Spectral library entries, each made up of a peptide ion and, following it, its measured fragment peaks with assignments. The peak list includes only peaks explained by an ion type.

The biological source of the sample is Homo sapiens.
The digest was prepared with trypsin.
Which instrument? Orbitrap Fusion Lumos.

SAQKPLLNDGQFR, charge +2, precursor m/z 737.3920
131.0814 60 a(2)+
159.0765 94 b(2)+
175.1185 43 y(1)+
257.1616 51 internal QK
287.1355 64 b(3)+
507.2684 84 y(4)+
594.3284 70 y(10)++
849.4212 50 y(7)+
962.4995 47 y(8)+
1042.5232 32 y(9)-NH3+
1059.5560 999 y(9)+
1187.6504 97 y(10)+
Estimated probability: 99%

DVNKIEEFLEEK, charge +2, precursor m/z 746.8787
129.1019 799 y(1)-H2O+
130.0858 316 y(1)-NH3+
147.1122 362 y(1)+
187.1074 792 a(2)+
215.1025 402 b(2)+
243.1448 454 internal NK
258.1442 294 y(2)-H2O+
261.1589 163 internal FL
276.1551 245 y(2)+
329.1464 171 b(3)+
387.1874 260 y(3)-H2O+
390.2016 165 internal EFL
405.1950 161 y(3)+
440.2185 145 b(4)-NH3+
518.2848 199 y(4)+
582.8073 168 y(9)++
639.8325 165 y(10)++
665.3522 243 y(5)+
794.3854 188 y(6)+
923.4380 856 y(7)+
975.4792 320 b(8)+
1036.5204 999 y(8)+
1278.6348 202 y(10)+
Estimated probability: 99%